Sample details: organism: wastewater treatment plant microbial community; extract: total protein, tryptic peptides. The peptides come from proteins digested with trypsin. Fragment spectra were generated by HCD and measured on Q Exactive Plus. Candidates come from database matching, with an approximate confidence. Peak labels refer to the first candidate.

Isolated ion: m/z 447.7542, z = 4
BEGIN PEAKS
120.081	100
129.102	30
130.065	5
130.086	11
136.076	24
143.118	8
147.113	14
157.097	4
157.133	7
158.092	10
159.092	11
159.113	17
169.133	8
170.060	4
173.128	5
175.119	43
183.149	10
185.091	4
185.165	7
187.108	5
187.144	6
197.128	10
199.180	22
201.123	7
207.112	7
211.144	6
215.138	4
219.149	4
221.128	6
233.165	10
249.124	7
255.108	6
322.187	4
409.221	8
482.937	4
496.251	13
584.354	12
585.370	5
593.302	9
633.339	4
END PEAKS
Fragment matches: 175.119 y1 +R, 322.187 y2 +F, 409.221 y3 +S, 496.251 y4 +S, 593.302 y5 +P, 482.937 y12+++, 158.092 y1-NH3, 199.180 a2, 157.097 PS-CO internal, 183.149 PL-CO internal, 185.091 PS internal, 211.144 PL internal, 120.081 imm. F
Ranking:
* LIDRPLRPSFPSSFR, fairly high, 90%
Modifications: none; Molecular formula: C82H130N24O21; Theoretical neutral mass: 1786.9842 Da; Precursor mass error: +1.9 ppm; Bonds covered: 6 of 14; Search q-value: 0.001; Order taken from the database: L1-D3, R4-F10